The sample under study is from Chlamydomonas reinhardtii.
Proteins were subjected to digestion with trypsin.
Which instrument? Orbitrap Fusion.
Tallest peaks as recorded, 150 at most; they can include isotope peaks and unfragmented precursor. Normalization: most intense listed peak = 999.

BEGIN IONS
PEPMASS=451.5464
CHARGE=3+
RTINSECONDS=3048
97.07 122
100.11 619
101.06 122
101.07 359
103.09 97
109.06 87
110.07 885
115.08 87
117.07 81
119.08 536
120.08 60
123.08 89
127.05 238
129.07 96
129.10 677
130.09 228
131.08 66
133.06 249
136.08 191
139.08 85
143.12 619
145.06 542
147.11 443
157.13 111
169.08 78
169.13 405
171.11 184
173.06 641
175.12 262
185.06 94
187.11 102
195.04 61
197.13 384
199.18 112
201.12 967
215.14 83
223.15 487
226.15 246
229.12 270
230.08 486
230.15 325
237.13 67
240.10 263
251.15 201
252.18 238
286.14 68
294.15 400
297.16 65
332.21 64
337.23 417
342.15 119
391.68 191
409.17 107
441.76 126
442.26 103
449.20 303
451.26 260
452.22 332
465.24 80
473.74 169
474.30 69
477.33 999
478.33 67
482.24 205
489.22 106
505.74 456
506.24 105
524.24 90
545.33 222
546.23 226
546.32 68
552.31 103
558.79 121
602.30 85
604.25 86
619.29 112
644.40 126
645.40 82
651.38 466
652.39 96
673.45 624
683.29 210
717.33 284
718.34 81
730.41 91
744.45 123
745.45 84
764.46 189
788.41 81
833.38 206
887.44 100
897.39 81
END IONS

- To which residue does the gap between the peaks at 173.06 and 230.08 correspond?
  Peak-to-peak difference 57.02; matches glycine (G), residue mass 57.02.

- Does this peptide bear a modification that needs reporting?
  Yes, list oxidation on M11.

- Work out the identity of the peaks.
  147.11 = y1; 294.15 = y2; 409.17 = y3; 546.23 = y4; 683.29 = y5; 342.15 = y5^2; 391.68 = y6^2; 897.39 = y7; 449.20 = y7^2; 505.74 = y8^2; 173.06 = b2; 230.08 = b3; 129.10 = y1-H2O; 130.09 = y1-NH3; 230.15 = y2-CH4SO; 482.24 = y4-CH4SO; 619.29 = y5-CH4SO; 833.38 = y7-CH4SO; 473.74 = y8-CH4SO^2; 145.06 = a2; 465.24 = internal LDVH; 489.22 = internal DVHH; 110.07 = Imm-H; 506.24 = y8^2 iso1

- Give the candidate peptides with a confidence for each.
  DGGLLDVHHDM(+15.99)K
Assignment confidence: firm
Not ruled out: none found